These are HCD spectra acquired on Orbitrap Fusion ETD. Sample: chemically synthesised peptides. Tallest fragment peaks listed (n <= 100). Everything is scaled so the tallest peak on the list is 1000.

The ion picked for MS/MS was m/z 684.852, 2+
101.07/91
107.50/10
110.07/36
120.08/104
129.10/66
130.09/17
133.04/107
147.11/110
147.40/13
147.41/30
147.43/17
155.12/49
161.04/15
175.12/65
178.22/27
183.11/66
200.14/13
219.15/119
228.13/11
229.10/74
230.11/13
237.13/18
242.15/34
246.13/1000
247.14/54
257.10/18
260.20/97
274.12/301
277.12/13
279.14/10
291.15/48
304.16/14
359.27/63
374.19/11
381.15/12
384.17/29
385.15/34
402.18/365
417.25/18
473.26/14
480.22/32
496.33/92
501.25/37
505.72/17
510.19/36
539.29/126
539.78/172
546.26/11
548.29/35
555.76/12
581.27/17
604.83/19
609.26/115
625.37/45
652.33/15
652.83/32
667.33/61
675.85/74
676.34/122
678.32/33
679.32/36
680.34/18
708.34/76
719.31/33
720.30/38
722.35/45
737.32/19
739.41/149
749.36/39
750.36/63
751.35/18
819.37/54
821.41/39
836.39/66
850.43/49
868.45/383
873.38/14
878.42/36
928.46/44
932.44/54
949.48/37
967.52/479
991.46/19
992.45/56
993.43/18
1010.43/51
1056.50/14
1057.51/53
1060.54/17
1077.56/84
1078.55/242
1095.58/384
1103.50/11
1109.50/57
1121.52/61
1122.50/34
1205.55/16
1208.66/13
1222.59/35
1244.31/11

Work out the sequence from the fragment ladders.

Since the precursor at m/z 684.852 has charge 2+, its neutral mass is 1367.689 Da.

Stepping through the y ions from the C-terminus, beginning from water plus a proton (19.018):
y1 147.11: +128.09 = K
y2 260.20: +113.09 = L/I
y3 359.27: +99.07 = V
y4 496.33: +137.06 = H
y5 625.37: +129.04 = E
y6 739.41: +114.04 = N
y7 868.45: +129.04 = E
y8 967.52: +99.07 = V
y9 1095.58: +128.06 = Q
y10 1208.66: +113.08 = L/I
Subtracting the last y ion from MH+: 160.04 = C(+57.02)

The b-ion series, read from the N-terminus, with a start of 1.007 (one proton):
b2 274.12: +273.11 = a gap, perhaps C(+57.02) + L/I, or S + W
b3 402.18: +128.06 = Q
b4 501.25: +99.07 = V
b 873.38: +372.13 = a stretch of undetermined residues
b 1010.43: +137.05 = H
b 1109.50: +99.07 = V
b 1222.59: +113.09 = L/I
End of the b ladder to MH+ - H2O: 128.10 = K

Calculated mass 1367.687 Da; matched peptide C(+57.02)LQVENEHVLK. The ladders do not distinguish L from I.

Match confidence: 0.99
Ions assigned: Q immonium (101.07), H immonium (110.07), y1-H2O (129.10), y1-NH3 (130.09), a1 (133.04), y1 (147.11), internal-QV-CO (200.14), internal-QV (228.13), internal-HV (237.13), internal-LQ (242.15), a2 (246.13), y2 (260.20), b2 (274.12), y3 (359.27), a3 (374.19), internal-NEH (381.15), b3-H2O (384.17), b3-NH3 (385.15), b3 (402.18), a4 (473.26), internal-NEHV (480.22), y4 (496.33), b4 (501.25), b8++ (505.72), internal-ENEH (510.19), y9-H2O++ (539.29), y9-NH3++ (539.78), b9-H2O++ (546.26), y9++ (548.29), y10++ (604.83), y5 (625.37), p-H2O++ (675.85), p-NH3++ (676.34), y6 (739.41), y7-H2O (850.43), y7 (868.45), b7 (873.38), y8 (967.52), b8 (1010.43), y9-H2O (1077.56), y9-NH3 (1078.55), y9 (1095.58), b9 (1109.50), y10 (1208.66), b10 (1222.59)
Probably mixed in: VFENQANM(+15.99)LER/2 at m/z 683.82, with y1 (175.12), b2 (247.14), y2 (304.16), y3 (417.25), y5 (678.32), y6 (749.36), y8 (991.46)